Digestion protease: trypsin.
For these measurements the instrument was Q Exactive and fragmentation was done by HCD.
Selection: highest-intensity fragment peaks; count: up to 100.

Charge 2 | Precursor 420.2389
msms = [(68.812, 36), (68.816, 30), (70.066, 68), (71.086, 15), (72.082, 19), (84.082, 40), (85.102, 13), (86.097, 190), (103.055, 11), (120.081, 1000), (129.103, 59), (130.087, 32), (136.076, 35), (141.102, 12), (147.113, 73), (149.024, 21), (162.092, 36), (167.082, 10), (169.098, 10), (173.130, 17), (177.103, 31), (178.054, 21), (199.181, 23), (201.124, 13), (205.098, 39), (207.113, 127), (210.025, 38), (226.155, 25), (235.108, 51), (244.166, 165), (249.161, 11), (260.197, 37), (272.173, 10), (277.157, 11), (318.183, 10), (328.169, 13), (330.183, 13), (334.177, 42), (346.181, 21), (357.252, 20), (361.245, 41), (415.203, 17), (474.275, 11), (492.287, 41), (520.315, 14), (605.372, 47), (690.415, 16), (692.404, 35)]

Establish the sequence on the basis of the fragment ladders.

The precursor is at m/z 420.2389, its charge is 2+, and its neutral mass is 838.463 Da.

y series, C-terminal end first, starting from the mass of water plus a proton (19.018):
y1 147.113: +128.095 = K
y2 260.197: +113.084 = L/I
y3 361.245: +101.048 = T
y4 492.287: +131.042 = M
y5 605.372: +113.085 = L/I
y6 692.404: +87.032 = S
Last y -> MH+ (whole peptide): 147.07 = F

The match is FSLMTLK (calculated mass 838.462 Da). Caveat: nothing in these steps tells L from I.

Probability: 0.99
Peak identities:
mz,ion
84.082,imm. K-NH3
86.097,imm. L/I
120.081,imm. F
129.103,y1-H2O
130.087,y1-NH3
147.113,y1
173.130,int(SL-CO)
201.124,int(SL)
207.113,a2
235.108,b2
260.197,y2
328.169,int(LMT-H2O)
330.183,b3-H2O
346.181,int(LMT)
361.245,y3
474.275,y4-H2O
492.287,y4
605.372,y5
692.404,y6
Probably mixed in: FGLYLPK [z=2] - b2 205.098, y2 244.166, b3 318.183, y3 357.252, y4 520.315, y6 690.415